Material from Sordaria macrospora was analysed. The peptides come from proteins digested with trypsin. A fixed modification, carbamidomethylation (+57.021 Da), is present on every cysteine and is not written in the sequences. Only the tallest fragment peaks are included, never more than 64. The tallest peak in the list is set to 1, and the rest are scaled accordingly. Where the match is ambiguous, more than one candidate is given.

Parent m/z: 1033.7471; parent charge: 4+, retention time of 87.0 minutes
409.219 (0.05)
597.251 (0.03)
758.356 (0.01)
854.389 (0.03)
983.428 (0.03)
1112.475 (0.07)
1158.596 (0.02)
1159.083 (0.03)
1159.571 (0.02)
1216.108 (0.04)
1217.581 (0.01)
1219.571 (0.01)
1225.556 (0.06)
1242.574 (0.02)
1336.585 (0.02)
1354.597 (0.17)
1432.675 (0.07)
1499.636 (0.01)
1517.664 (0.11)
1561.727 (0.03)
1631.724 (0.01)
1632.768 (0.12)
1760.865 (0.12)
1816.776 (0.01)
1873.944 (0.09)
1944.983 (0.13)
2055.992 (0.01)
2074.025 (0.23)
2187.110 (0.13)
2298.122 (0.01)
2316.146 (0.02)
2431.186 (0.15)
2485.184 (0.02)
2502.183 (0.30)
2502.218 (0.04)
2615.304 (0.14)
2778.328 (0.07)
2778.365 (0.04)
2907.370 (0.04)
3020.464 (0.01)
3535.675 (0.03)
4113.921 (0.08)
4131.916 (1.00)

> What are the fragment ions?
409.22 = y3; 1219.57 = y10; 1432.68 = y12; 1561.73 = y13; 1632.77 = y14; 1760.87 = y15; 1873.94 = y16; 1944.98 = y17; 2074.03 = y18; 2187.11 = y19; 2316.15 = y20; 2431.19 = y21; 2502.22 = y22; 2615.30 = y23; 2778.37 = y24; 3020.46 = y26; 3535.68 = y30; 597.25 = b5; 854.39 = b7; 983.43 = b8; 1112.48 = b9; 1225.56 = b10; 1354.60 = b11; 1517.66 = b12; 2298.12 = y20-H2O; 2485.18 = y22-NH3; 1336.59 = b11-H2O; 1499.64 = b12-H2O

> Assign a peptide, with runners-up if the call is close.
[Gln->pyro-Glu]-QLENEKEEELEYLADEIEALKAEGRPQNEINDYAR
Certainty: confident, 99%